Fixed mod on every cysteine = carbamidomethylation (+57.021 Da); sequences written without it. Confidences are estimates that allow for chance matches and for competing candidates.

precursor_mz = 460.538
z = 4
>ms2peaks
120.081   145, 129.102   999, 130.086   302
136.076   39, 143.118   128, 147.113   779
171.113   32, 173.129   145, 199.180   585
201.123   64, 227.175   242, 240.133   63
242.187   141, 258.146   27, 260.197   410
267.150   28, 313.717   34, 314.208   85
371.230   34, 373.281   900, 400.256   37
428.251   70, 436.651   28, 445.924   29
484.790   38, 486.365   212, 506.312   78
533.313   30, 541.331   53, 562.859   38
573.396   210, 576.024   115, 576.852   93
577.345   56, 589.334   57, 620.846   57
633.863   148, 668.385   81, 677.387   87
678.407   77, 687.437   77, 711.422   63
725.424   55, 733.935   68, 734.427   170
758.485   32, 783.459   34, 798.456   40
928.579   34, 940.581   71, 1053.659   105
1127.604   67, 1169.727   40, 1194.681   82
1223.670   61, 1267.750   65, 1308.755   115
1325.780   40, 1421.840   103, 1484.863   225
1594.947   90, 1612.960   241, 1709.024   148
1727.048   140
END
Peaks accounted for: 147.113 -> y1 +K, 260.197 -> y2 +I, 373.281 -> y3 +L, 486.365 -> y4 +I, 573.396 -> y5 +S, 687.437 -> y6 +N, 758.485 -> y7 +A, 928.579 -> y9 +GI, 678.407 -> y13++, 1484.863 -> y14 +E, 1612.960 -> y15 +K, 576.024 -> y16+++ +L, 227.175 -> b2 +IL, 541.331 -> b5 +KEG, 783.459 -> b7 +IE, 484.790 -> b9++ +KG, 576.852 -> b11++ +IA, 677.387 -> b13++ +NS, 733.935 -> b14++ +I, 129.102 -> y1-H2O, 130.086 -> y1-NH3, 242.187 -> y2-H2O, 371.230 -> y7-NH3++, 734.427 -> y14-NH3++, 1594.947 -> y15-H2O, 1709.024 -> y16-NH3, 668.385 -> b13-H2O++, 725.424 -> b14-NH3++, 199.180 -> a2, 143.118 -> internal GI-CO, 171.113 -> internal GI, 173.129 -> internal SI-CO, 201.123 -> internal SI, 240.133 -> internal KE-H2O, 258.146 -> internal KE, 314.208 -> internal SIL, 428.251 -> internal LKEG
Best match: ILKEGIEKGIANSILIK (confident)
Modified residues: none
Formula: C84H151N21O24
Calculated monoisotopic mass: 1838.1241 Da
Explained intensity: 80%
Source protein: Enolase (eno, P0A6Q1)
Position in protein: 326-342
Organism: Escherichia coli

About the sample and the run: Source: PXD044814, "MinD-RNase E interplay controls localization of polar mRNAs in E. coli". The biological material was derived from Escherichia coli. Sample details: strain: chi1488 (minicell-producing); material: minicells (cell poles); extract: anti-GFP pull-down of MS2-GFP-bound RNA, on-bead tryptic digest. Protease for the digest: trypsin. Source instrument: Q Exactive Plus. The peak lists were processed by MaxQuant, which moves fragments of known charge to their 1+ m/z.